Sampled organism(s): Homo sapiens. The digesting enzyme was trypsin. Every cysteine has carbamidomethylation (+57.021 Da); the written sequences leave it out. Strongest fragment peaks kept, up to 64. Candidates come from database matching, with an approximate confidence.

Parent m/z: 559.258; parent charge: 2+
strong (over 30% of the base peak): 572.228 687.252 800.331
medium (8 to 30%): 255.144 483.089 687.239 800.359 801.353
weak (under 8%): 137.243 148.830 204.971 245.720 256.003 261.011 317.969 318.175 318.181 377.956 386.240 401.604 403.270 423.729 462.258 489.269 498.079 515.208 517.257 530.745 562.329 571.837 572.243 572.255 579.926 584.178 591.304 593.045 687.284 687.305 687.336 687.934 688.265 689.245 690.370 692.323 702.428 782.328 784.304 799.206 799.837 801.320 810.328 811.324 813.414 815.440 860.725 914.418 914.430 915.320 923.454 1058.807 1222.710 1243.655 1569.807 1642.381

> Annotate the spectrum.
- 515.208: y3 +Y[Phospho]PR
- 572.228: y4 +G
- 687.252: y5 +D
- 800.331: y6 +I
- 530.745: y8++ +FL
- 318.181: b3 +GFL
- 255.144: y2-NH3
- 782.328: y6-H2O
- 489.269: int(FLID)

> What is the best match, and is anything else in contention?
GFLIDGY[Phospho]PR (0.99)

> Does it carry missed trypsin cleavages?
No, none.

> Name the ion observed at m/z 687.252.
It is y5 at m/z 687.252: the last 5 residues (DGYPR), charge 1+.

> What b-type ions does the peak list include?
b3.

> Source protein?
Adenylate kinase isoenzyme 5 (AK5, Q9Y6K8), residues 457 to 465 (other genes whose proteins hold it: 1).